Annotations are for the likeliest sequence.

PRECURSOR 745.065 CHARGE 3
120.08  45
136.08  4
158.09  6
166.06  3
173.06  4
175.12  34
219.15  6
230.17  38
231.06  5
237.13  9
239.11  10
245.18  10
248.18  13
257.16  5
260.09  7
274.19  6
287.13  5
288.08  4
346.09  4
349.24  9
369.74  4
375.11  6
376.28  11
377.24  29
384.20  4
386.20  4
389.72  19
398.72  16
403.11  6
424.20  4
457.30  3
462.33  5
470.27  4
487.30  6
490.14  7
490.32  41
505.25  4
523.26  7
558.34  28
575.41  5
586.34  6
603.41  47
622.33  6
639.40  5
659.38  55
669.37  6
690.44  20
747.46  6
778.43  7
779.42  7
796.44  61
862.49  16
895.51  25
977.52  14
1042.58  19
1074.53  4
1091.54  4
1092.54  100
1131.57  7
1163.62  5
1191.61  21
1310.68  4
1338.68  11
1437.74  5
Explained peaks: 175.12 is y1 +R | 274.19 is y2 +V | 487.30 is y4 +NV | 558.34 is y5 +A | 659.38 is y6 +T | 796.44 is y7 +H | 398.72 is y7^2+ | 895.51 is y8 +V | 1042.58 is y9 +F | 377.24 is b1 +[TMT6plex]-F | 490.32 is b2 +L | 603.41 is b3 +L | 690.44 is b4 +S | 747.46 is b5 +G | 862.49 is b6 +D | 977.52 is b7 +D | 1092.54 is b8 +D | 1191.61 is b9 +V | 1338.68 is b10 +F | 1437.74 is b11 +V | 158.09 is y1-NH3 | 257.16 is y2-NH3 | 470.27 is y4-NH3 | 778.43 is y7-H2O | 779.42 is y7-NH3 | 389.72 is y7-H2O^2+ | 1074.53 is b8-H2O | 349.24 is a1 | 462.33 is a2 | 575.41 is a3 | 1163.62 is a9 | 1310.68 is a10 | 173.06 is internal-GD | 231.06 is internal-DD | 237.13 is internal-VH | 239.11 is internal-HT | 260.09 is internal-SGD | 287.13 is internal-TAN | 288.08 is internal-GDD | 346.09 is internal-DDD | 375.11 is internal-SGDD | 384.20 is internal-FVH | 386.20 is internal-TANV | 403.11 is internal-GDDD | 424.20 is internal-HTAN | 120.08 is immonium F | 230.17 is intact tag
Peptide call: [TMT6plex]-FLLSGDDDVFVHTANVVR
Assignment confidence: very strong
Modifications: a TMT 6/10/11-plex tag on the N-terminus; Formula: C98[13C]4H158N25[15N]O30; Explained intensity: 88%; Measured neutral mass: 2232.173 Da

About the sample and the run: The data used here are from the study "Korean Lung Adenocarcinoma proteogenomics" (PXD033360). Sampled organism(s): Homo sapiens. Recorded for this sample: material: lung tissue; clinical group: never-smoker lung adenocarcinoma without EGFR or ALK alteration; extract: tryptic peptides, high-pH reversed-phase fraction, global proteome; fraction: 7. Peptides were generated by digestion with trypsin. Spectra from Q Exactive, fragmentation method HCD.